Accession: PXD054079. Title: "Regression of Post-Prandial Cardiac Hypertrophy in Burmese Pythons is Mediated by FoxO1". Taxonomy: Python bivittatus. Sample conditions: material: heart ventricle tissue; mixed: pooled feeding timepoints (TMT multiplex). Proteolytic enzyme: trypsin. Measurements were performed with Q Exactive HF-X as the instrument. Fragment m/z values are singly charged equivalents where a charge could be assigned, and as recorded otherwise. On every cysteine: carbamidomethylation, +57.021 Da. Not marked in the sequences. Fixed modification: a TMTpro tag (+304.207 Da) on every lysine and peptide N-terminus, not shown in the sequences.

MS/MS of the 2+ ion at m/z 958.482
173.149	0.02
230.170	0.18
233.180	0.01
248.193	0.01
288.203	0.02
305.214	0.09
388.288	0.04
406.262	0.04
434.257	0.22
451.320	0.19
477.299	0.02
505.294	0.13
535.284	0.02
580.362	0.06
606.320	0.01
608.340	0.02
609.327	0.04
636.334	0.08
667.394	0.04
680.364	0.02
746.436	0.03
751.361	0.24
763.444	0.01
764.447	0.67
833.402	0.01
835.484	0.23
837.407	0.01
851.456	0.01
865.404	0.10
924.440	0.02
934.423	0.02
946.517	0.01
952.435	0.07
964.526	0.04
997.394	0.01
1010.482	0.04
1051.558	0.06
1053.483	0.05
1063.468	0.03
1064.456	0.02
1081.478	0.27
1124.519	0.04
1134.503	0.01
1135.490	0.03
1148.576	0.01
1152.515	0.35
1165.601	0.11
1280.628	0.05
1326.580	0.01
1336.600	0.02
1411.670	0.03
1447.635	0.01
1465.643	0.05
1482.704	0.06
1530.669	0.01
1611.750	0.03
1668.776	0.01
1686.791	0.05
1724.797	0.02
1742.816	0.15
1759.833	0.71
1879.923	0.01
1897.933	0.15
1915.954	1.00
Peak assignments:
m/z 305.214: cleaved tag
m/z 406.262: a1
m/z 434.257: b1
m/z 451.320: y1
m/z 477.299: a2
m/z 505.294: b2
m/z 580.362: y2
m/z 608.340: a3
m/z 636.334: b3
m/z 667.394: y3
m/z 746.436: y4-H2O
m/z 751.361: b4
m/z 764.447: y4
m/z 835.484: y5
m/z 837.407: a5
m/z 865.404: b5
m/z 924.440: a6
m/z 934.423: b6-H2O
m/z 946.517: y6-H2O
m/z 952.435: b6
m/z 964.526: y6
m/z 1051.558: y7
m/z 1053.483: a7
m/z 1063.468: b7-H2O
m/z 1064.456: b7-NH3
m/z 1081.478: b7
m/z 1124.519: a8
m/z 1134.503: b8-H2O
m/z 1135.490: b8-NH3
m/z 1148.576: y8-NH3
m/z 1152.515: b8
m/z 1165.601: y8
m/z 1280.628: y9
m/z 1336.600: b10
m/z 1411.670: y10
m/z 1447.635: b11-H2O
m/z 1465.643: b11
m/z 1482.704: y11
m/z 1915.954: precursor
Candidate sequences:
1. EAMDNSEAPSEK (prob. 0.99)
Elemental formula: C67[13C]14H132N16[15N]4O30S | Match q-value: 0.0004 | Residues whose order the peaks leave open: none